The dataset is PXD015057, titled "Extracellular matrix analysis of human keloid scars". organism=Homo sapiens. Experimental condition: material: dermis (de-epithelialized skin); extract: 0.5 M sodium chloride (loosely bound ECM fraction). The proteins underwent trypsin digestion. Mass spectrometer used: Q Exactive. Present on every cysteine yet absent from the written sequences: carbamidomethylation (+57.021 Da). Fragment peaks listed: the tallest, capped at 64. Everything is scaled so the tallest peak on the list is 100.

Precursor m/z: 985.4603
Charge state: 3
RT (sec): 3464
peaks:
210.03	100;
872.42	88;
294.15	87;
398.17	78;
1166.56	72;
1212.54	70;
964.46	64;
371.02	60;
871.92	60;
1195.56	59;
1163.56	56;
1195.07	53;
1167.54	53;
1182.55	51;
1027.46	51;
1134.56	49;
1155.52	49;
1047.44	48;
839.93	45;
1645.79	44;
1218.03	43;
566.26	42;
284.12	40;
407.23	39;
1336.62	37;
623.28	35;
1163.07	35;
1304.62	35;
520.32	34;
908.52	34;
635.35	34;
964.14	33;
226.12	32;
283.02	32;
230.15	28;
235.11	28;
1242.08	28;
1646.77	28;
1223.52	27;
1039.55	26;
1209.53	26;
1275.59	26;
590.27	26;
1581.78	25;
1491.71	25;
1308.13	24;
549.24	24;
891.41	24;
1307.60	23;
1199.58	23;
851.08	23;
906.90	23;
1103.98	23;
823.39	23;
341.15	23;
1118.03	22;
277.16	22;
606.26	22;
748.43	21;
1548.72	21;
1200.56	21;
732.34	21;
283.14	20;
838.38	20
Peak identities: -
Top candidate: no reliable match
Observed mass: 2953.359 Da